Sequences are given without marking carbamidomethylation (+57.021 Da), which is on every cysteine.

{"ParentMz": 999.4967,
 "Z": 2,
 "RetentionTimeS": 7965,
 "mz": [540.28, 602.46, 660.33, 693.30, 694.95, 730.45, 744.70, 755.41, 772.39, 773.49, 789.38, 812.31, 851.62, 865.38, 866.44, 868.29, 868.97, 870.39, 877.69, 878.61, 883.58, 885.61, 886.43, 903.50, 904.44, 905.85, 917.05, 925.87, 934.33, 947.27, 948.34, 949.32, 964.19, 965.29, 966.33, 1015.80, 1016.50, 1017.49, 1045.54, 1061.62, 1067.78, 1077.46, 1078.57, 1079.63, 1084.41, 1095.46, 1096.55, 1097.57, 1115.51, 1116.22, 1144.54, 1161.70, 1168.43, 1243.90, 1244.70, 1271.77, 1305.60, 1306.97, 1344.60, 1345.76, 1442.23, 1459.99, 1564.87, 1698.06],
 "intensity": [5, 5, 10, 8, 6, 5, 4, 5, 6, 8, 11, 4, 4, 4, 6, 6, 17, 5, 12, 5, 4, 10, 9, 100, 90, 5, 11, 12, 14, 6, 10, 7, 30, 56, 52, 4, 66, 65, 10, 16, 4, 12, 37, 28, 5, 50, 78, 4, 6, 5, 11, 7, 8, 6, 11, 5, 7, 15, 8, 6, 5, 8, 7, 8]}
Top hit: DYNFNTQVLPIEFDGLL
Match confidence: probable, 90%
Monoisotopic mass: 1996.9782 Da
Mass error: +0.3 ppm
Intensity explained: 34%
Bonds covered: 7 of 16
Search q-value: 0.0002
Protein's organism: Schizosaccharomyces pombe
Neutral mass: 1996.979 Da
Stretches of unproven order: D1-F4, P10-I11, E12-L17
Annotated peaks: b4 540.28; y6 693.30; b6 755.41; y7-NH3 789.38; b7-H2O 865.38; b7-NH3 866.44; y8 903.50; b8-NH3 965.29; y9 1016.50; b9-H2O 1077.46; b9 1095.46; y10 1115.51; b11 1305.60; y12 1344.60; y12 13C 1345.76; b13-NH3 1564.87

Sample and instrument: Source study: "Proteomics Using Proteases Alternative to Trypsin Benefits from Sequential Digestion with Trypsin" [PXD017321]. Sampled organism(s): Schizosaccharomyces pombe OY26. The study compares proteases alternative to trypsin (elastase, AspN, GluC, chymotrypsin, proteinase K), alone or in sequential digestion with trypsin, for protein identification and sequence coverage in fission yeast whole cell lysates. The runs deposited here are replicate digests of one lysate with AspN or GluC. The sample: strain: oy26; material: whole cell lysate; extract: in-gel digest with AspN. Protease for the digest: Asp-N. Instrument: LTQ Orbitrap Elite (fragmentation by CID). Fragment m/z values are accurate only to about 0.5.